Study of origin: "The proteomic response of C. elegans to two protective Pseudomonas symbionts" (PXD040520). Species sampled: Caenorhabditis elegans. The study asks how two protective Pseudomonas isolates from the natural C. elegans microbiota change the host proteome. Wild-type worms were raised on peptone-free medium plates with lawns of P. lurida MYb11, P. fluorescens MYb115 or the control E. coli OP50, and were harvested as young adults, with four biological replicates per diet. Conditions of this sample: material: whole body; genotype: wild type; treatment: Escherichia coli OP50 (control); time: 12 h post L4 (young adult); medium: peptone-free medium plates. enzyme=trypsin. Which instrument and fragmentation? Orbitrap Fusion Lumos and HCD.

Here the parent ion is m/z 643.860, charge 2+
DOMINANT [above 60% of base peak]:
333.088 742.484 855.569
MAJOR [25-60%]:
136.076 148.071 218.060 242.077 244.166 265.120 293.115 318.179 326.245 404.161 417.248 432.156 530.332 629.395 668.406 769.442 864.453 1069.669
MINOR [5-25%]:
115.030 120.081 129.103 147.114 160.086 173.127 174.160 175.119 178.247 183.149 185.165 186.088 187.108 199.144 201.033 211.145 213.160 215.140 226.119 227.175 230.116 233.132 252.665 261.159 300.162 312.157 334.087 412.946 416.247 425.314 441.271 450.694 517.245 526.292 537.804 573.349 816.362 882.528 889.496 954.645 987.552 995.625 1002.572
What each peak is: 129.103 = y1-H2O+, 147.114 = y1+, 218.060 = b2+, 261.159 = y2+, 318.179 = y3+, 326.245 = internal-VII, 333.088 = b3+, 404.161 = a4+, 417.248 = y4+, 425.314 = internal-VIIV, 432.156 = b4+, 441.271 = internal-DVII, 530.332 = y5+, 629.395 = y6+, 742.484 = y7+, 855.569 = y8+, 954.645 = y9+, 1069.669 = y10+
Top candidate: GC(+57.02)DVIIVLVGNK
Confidence: confident, 99%
PTMs: carbamidomethylation on C2
Explained intensity: 42%
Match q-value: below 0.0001
Protein's organism: Caenorhabditis elegans
Observed mass: 1285.705 Da
Order not shown by the fragments: G1-C2